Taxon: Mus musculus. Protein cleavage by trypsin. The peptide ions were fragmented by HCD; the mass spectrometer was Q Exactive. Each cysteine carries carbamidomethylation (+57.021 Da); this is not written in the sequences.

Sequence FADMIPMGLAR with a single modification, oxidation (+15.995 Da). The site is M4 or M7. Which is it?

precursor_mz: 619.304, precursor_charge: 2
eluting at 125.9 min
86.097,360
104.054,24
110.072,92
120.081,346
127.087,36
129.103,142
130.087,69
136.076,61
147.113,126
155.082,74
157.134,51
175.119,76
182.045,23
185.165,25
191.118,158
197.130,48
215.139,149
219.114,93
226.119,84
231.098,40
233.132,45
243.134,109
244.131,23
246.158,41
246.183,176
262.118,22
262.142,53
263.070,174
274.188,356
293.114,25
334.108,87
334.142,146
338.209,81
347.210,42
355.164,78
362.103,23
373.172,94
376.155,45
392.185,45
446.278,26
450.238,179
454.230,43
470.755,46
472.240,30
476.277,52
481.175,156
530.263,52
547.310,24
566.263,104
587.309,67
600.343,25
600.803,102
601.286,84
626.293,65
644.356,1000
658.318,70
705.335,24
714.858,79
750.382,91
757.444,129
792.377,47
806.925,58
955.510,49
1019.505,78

Modification at M4 explains b4 at 481.175, y6 at 644.356 and y7 at 757.444; modification at M7 does not. It sits on M4: FADM[Oxidation]IPMGLAR.

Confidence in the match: 90%
Identified fragments:
ion	m/z
y1	175.119
y2	246.158
y5	547.310
y6	644.356
y7	757.444
y9	1019.505
b2	219.114
b3	334.142
b4	481.175
y9-CH4SO	955.510
b5-CH4SO	530.263
a2	191.118
p-CH4SO++	587.309
int(DM[Oxidation])	263.070
int(ADM[Oxidation])	334.108
int(DM[Oxidation]I)	376.155
imm(L/I)	86.097
imm(M)	104.054
imm(F)	120.081